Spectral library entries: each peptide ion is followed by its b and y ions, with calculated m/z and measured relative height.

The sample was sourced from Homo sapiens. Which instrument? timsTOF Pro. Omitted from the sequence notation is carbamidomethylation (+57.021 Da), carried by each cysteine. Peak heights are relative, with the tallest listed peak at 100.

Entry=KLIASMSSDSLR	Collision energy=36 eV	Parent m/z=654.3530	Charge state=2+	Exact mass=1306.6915
|Mass|Intensity|Ion|
|:---|:---|:---|
|1066.520|100|y10|
|795.367|67|y7|
|953.436|59|y9|
|513.340|54|b5|
|1179.604|54|y11|
|882.399|50|y8|
|355.270|40|b3|
|375.235|39|y3|
|933.471|39|b9|
|664.326|33|y6|
|426.307|23|b4|
|490.262|22|y4|
|577.294|15|y5|

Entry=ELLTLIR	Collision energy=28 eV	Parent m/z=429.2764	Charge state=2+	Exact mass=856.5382
|Mass|Intensity|Ion|
|:---|:---|:---|
|502.335|100|y4|
|401.287|59|y3|
|615.419|51|y5|
|288.203|43|y2|
|728.503|25|y6|

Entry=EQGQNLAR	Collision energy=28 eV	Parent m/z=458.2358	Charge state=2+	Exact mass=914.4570
|Mass|Intensity|Ion|
|:---|:---|:---|
|658.363|100|y6|
|359.240|79|y3|
|601.342|40|y5|
|246.156|29|y2|
|786.422|17|y7|
|473.283|11|y4|

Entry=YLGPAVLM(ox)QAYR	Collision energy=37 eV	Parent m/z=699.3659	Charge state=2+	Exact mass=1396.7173
|Mass|Intensity|Ion|
|:---|:---|:---|
|409.219|100|y3|
|967.503|73|y8|
|896.466|70|y7|
|601.334|66|b6|
|338.182|59|y2|
|797.397|54|y6|
|1060.550|50|b10|
|502.266|46|b5|
|684.313|43|y5|
|1064.556|38|y9|
|537.278|35|y4|
|1234.661|33|y11|
|1121.577|7|y10|

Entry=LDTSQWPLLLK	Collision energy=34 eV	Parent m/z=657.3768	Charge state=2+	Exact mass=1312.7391
|Mass|Intensity|Ion|
|:---|:---|:---|
|984.588|100|y8|
|229.118|80|b2|
|260.197|76|y2|
|583.418|65|y5|
|373.281|55|y3|
|769.497|55|y6|
|731.336|54|b6|
|1054.557|49|b9|
|897.556|43|y7|
|1200.662|43|y10|

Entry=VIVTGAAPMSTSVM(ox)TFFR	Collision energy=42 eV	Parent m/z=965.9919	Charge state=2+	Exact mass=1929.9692
|Mass|Intensity|Ion|
|:---|:---|:---|
|541.334|100|b6|
|470.297|62|b5|
|469.256|61|y3|
|816.407|50|y6|
|612.372|46|b7|
|1115.577|33|b12|
|413.276|27|b4|
|1319.612|26|y11|
|1462.728|25|b15|
|1222.559|23|y10|
|1461.687|20|y13|

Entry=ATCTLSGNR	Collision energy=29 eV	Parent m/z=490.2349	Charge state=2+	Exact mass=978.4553
|Mass|Intensity|Ion|
|:---|:---|:---|
|647.347|100|y6|
|433.215|39|y4|
|807.378|35|y7|
|634.286|32|b6|
|346.183|29|y3|
|908.425|28|y8|
|546.299|28|y5|

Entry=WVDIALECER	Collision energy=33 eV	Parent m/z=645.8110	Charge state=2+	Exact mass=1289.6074
|Mass|Intensity|Ion|
|:---|:---|:---|
|777.356|100|y6|
|1005.467|89|y8|
|593.235|51|y4|
|706.319|46|y5|
|401.182|43|b3|
|514.266|34|b4|
|1104.535|27|y9|
|890.440|21|y7|